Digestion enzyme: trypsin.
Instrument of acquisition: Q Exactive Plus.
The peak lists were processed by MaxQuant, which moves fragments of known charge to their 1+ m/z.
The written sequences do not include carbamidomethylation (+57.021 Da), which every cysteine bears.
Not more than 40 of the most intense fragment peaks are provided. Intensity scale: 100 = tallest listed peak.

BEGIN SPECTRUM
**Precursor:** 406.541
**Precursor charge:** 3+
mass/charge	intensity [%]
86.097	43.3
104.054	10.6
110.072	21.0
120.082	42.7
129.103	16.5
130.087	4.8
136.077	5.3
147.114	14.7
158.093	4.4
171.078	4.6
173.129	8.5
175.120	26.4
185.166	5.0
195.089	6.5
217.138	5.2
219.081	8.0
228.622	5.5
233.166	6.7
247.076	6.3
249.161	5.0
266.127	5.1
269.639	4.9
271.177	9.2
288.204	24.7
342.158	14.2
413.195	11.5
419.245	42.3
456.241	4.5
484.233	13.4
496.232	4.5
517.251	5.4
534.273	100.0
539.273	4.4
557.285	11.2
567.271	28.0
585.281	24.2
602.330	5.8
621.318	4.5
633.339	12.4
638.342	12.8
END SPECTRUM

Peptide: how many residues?
It contains 11 residues.

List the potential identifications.
FGHAATVDMLR
Reliability: very high

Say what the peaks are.
86.097: Imm-L/I, 104.054: Imm-M, 110.072: Imm-H, 120.082: Imm-F, 158.093: y(1)-NH3, 175.120: y(1), 195.089: GH internal, 219.081: DM-CO internal, 247.076: DM internal, 266.127: GHA internal, 271.177: y(2)-NH3, 288.204: y(2), 342.158: b(3), 413.195: b(4), 419.245: y(3), 456.241: a(5), 484.233: b(5), 517.251: y(4)-NH3, 534.273: y(4), 557.285: a(6), 567.271: b(6)-H2O, 585.281: b(6), 633.339: y(5)

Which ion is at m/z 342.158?
m/z: 342.158 | Ion: b(3) | Description: the first 3 residues (FGH), charge 1+